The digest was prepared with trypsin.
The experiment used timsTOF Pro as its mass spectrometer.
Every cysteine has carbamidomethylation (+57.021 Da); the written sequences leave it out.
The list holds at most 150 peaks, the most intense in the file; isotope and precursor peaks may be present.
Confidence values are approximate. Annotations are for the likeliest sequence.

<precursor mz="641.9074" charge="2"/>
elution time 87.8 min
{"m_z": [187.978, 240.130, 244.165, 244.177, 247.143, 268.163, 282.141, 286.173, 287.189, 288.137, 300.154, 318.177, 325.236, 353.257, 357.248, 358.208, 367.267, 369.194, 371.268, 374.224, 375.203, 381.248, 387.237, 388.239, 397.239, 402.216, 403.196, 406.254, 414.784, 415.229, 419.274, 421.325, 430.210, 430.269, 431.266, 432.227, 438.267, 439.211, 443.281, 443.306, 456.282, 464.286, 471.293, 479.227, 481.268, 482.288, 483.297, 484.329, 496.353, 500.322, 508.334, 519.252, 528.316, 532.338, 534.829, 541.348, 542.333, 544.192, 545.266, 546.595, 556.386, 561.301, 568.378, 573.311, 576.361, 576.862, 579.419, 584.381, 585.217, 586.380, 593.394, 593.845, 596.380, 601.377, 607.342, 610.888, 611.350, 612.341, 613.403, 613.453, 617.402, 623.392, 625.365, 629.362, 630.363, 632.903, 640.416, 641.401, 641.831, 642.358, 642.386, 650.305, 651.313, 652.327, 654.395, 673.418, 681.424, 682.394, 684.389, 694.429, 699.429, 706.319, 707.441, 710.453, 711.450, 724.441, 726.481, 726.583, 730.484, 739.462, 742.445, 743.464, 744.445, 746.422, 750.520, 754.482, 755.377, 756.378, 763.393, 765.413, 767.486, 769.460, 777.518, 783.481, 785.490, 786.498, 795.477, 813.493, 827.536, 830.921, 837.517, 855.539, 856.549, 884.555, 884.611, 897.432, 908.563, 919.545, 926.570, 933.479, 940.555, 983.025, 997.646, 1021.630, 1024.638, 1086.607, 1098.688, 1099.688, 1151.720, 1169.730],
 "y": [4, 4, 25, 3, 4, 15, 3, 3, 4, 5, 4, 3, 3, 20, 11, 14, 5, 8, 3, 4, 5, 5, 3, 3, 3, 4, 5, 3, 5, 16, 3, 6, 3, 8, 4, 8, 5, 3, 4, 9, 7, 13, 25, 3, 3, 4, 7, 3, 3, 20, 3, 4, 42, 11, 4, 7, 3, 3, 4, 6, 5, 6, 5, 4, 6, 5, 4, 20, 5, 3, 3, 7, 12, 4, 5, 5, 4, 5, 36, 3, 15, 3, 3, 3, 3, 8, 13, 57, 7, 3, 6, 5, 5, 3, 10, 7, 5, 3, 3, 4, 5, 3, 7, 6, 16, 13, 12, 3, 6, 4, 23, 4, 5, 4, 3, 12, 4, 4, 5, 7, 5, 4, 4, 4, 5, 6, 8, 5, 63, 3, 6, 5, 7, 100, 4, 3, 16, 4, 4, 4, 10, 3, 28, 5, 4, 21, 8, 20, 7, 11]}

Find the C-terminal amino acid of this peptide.
Lysine (K).

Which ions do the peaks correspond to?
244.17 is y_2+ +PK; 357.25 is y_3+ +I; 617.40 is y_5+ +FL; 730.48 is y_6+ +L; 827.54 is y_7+ +P; 884.56 is y_8+ +G; 997.65 is y_9+ +L; 1098.69 is y_10+ +T; 1169.73 is y_11+ +A; 286.17 is b_3+ +IAT; 456.28 is b_5+ +LG; 813.49 is b_8+ +PLF; 926.57 is b_9+ +L; 1151.72 is y_11-H2O+; 576.36 is y_11-H2O++; 268.16 is b_3-H2O+; 381.25 is b_4-H2O+; 438.27 is b_5-H2O+; 795.48 is b_8-H2O+; 908.56 is b_9-H2O+; 785.49 is a_8+; 632.90 is parent-H2O++; 471.29 is int. PLFL; 584.38 is int. PLFLI; 576.86 is y_11-H2O++ isotope

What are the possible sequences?
IATLGPLFLIPK (confidence 0.99)

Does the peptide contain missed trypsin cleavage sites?
No site was missed.

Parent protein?
Zona pellucida sperm-binding protein 3 (zp3b, A0A6P6JSI6, Carassius auratus), residues 434 to 445.